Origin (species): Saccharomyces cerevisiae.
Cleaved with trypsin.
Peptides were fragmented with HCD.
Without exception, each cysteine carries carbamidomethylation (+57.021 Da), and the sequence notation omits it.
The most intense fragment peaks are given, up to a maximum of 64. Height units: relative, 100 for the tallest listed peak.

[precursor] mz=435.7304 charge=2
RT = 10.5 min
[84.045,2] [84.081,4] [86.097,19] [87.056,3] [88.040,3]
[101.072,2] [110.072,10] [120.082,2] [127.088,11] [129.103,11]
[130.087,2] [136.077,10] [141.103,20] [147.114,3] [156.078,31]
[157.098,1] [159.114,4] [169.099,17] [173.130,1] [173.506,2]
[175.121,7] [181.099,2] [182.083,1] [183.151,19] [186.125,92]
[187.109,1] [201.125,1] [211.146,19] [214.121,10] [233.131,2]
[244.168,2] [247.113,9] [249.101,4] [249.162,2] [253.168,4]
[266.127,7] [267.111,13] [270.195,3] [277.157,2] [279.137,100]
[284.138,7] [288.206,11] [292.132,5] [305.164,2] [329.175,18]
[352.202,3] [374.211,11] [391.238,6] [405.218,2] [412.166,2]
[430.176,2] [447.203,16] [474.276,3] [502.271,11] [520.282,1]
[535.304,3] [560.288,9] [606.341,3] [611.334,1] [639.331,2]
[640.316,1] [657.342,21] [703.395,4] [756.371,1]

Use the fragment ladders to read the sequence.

With a charge of 2+, the precursor at m/z 435.7304 amounts to 869.446 Da as a neutral molecule.

The y ions, taken from the C-terminus, build up from water plus a proton (19.018):
y1 156.078: +137.060 = H
y2 284.138: +128.060 = Q
y3 447.203: +163.065 = Y
y4 560.288: +113.085 = L/I
y5 657.342: +97.054 = P
Mass difference, last y ion to MH+: 213.11 = tentatively G + R, or N + V, order unknown

That gives <gap 213.11>PLYQH; these steps do not settle the rest. L stands for leucine or isoleucine, which have the same mass.

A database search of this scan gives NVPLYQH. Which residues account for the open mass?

213.11 Da is NV, whose residues add up to 213.111.
The whole peptide comes to 869.440 Da, against 869.446 measured.

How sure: 0.99
Annotated peaks: immonium Q-17 84.045, immonium L/I 86.097, a1 87.056, immonium Q 101.072, immonium H 110.072, immonium Y 136.077, y1 156.078, internal PL-28 183.151, a2 186.125, internal PL 211.146, b2 214.121, internal LY-28 249.162, y2-18 266.127, y2-17 267.111, internal LY 277.157, y2 284.138, internal YQ 292.132, y5^2+ 329.175, internal PLY 374.211, internal LYQ 405.218, y3-17 430.176, y3 447.203, internal PLYQ 502.271, y4 560.288, y5-17 640.316, y5 657.342